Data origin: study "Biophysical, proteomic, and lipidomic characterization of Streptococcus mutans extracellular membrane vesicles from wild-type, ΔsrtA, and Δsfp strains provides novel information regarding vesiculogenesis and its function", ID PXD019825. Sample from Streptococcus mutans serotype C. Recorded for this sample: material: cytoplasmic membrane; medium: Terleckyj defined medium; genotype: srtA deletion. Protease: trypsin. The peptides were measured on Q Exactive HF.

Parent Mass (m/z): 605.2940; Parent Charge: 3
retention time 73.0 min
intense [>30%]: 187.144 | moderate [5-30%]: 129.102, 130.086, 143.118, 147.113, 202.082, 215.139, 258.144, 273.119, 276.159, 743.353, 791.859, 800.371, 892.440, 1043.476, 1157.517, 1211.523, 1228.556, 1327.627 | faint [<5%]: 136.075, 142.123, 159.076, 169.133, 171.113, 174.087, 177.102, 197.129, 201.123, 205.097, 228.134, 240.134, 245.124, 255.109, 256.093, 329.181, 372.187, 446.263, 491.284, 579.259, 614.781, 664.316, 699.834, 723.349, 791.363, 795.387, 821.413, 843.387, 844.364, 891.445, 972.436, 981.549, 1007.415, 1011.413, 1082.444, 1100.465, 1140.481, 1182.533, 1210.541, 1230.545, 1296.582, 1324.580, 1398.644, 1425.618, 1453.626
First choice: TLNSAVANAENNFGLEK with a sodium ion in place of a proton (+21.982 Da); the site is not settled - 0.90
Source protein: Large ribosomal subunit protein uL22 (rplV, Q8DS19) | Protein positions: 54-70 | Observed mass: 1812.860 Da
Interpreted peaks:
147.113  y1
276.159  y2
446.263  y4
821.413  y7
972.436  y8
1043.476  y9
1157.517  y10
579.259  y10++
1228.556  y11
614.781  y11++
1327.627  y12
664.316  y12++
699.834  y13++
743.353  y14++
800.371  y15++
215.139  b2
329.181  b3
1425.618  b14
129.102  y1-H2O
130.086  y1-NH3
258.144  y2-H2O
1140.481  y10-NH3
1210.541  y11-H2O
1211.523  y11-NH3
791.363  y15-H2O++
791.859  y15-NH3++
197.129  b2-H2O
187.144  a2
143.118  int(AV-CO)
159.076  int(SA)
171.113  int(AV)
174.087  int(NS-CO)
177.102  int(FG-CO)
202.082  int(NS)
205.097  int(FG)
228.134  int(LN)
255.109  int(NSA-H2O)
273.119  int(NSA)
372.187  int(NSAV)